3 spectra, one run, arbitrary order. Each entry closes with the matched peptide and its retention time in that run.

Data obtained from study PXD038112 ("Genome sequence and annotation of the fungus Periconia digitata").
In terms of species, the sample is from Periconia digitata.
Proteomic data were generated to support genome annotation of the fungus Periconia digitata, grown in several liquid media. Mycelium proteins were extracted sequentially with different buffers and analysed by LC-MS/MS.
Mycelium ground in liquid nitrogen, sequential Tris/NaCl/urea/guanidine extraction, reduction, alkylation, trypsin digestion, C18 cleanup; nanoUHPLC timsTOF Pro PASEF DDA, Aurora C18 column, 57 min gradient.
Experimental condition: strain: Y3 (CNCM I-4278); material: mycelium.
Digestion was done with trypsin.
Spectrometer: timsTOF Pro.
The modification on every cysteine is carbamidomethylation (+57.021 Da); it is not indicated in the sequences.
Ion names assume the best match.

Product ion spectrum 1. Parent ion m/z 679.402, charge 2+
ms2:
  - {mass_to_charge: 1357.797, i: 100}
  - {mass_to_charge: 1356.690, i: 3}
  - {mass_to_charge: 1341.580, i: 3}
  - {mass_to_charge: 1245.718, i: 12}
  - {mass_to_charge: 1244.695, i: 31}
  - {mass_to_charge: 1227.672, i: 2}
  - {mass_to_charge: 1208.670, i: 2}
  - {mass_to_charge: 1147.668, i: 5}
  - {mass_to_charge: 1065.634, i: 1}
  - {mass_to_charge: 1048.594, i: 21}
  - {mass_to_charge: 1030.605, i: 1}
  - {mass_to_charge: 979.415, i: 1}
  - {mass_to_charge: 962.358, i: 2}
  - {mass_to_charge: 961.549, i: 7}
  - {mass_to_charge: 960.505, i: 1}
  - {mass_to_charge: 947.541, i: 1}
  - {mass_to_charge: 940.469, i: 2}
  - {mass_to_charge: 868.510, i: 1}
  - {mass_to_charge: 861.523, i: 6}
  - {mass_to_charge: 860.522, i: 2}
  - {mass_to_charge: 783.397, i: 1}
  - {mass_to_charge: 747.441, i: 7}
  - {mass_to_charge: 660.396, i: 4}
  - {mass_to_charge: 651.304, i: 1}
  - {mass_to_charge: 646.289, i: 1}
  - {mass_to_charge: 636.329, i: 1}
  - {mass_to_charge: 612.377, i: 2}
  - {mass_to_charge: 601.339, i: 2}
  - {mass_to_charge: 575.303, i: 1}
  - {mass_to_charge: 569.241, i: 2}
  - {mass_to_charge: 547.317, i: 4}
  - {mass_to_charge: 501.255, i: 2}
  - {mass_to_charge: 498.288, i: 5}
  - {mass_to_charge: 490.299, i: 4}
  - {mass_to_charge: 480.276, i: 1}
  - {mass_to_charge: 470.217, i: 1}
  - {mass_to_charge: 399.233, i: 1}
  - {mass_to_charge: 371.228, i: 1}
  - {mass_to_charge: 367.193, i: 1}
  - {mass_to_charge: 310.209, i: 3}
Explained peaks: b3 at 310.209; int(ISIG) at 371.228; b5-18 at 480.276; y4 at 490.299; b5 at 498.288; y5 at 547.317; y6 at 660.396; y7 at 747.441; y8 at 860.522; b9 at 868.510; b10-18 at 947.541; y9 at 961.549; y10-18 at 1030.605; y10 at 1048.594; y11 at 1147.668; y12-17 at 1227.672; y12 at 1244.695; precursor at 1357.797
Best match: IPVSTISIGPVFK (0.99)
tR = 34.6 min

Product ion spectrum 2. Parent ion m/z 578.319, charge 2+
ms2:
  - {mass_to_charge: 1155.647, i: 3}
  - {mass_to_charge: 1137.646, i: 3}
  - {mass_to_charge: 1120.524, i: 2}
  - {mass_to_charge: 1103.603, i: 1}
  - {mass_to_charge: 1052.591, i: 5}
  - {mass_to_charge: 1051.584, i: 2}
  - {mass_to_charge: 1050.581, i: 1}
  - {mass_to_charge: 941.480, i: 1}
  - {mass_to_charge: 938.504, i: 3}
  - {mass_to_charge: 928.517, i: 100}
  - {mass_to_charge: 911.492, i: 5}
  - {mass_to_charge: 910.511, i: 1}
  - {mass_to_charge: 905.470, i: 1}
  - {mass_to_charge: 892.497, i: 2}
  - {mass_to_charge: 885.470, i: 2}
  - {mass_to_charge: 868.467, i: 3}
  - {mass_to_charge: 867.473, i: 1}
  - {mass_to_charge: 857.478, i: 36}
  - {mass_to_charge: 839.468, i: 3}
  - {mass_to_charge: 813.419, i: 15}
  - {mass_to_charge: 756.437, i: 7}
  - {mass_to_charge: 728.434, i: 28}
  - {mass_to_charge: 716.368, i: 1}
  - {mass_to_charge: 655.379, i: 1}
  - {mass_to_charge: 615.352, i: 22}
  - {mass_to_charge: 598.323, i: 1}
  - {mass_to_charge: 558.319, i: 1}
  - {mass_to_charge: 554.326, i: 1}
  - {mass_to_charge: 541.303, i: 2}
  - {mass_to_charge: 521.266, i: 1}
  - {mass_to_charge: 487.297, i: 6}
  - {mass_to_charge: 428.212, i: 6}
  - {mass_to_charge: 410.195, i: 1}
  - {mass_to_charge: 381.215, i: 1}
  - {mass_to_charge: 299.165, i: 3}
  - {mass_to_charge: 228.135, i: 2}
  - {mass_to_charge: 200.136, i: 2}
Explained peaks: a2 at 200.136; b2 at 228.135; b4 at 428.212; y4 at 487.297; b5 at 541.303; y5-17 at 598.323; y5 at 615.352; y6 at 728.434; y7-18 at 839.468; y7 at 857.478; b8 at 868.467; y8-18 at 910.511; y8-17 at 911.492; y8 at 928.517; precursor at 1155.647
Best match: NIAELQAQLR (0.99)
tR = 24.6 min

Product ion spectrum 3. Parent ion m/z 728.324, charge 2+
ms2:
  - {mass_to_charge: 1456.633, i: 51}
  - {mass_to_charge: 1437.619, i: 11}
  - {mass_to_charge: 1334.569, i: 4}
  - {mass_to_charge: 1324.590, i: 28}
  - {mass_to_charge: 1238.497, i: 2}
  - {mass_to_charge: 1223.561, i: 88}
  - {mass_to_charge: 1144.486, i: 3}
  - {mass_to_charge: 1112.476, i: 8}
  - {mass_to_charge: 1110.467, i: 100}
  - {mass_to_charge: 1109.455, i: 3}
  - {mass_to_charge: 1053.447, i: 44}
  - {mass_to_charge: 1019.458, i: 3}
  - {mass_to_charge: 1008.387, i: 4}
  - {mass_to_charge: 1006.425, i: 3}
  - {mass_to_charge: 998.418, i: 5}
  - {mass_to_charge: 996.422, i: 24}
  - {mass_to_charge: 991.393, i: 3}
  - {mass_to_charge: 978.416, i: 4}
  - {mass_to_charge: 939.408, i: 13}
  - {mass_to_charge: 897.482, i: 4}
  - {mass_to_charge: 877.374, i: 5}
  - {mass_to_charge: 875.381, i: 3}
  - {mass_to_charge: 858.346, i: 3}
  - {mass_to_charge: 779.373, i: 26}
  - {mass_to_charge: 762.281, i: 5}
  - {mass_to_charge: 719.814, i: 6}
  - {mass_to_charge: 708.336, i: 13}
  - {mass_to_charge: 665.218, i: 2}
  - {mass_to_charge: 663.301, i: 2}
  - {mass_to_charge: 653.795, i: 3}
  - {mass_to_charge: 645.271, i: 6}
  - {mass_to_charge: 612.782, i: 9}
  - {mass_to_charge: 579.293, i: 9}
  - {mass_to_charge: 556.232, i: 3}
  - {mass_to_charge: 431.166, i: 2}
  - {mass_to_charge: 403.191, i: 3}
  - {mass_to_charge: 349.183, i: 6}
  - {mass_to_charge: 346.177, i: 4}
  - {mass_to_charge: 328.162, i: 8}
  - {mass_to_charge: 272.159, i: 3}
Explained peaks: int(TLG) at 272.159; b3-18 at 328.162; b3 at 346.177; y3 at 349.183; y5 at 579.293; y13-18^2+ at 653.795; y6 at 708.336; precursor-17^2+ at 719.814; y7 at 779.373; y8 at 939.408; y9-18 at 978.416; y9 at 996.422; b10 at 1008.387; y10 at 1053.447; y11 at 1110.467; y12 at 1223.561; b12 at 1238.497; y13 at 1324.590
Best match: MTLGGGCAEMVMAK (0.99)
tR = 26.7 min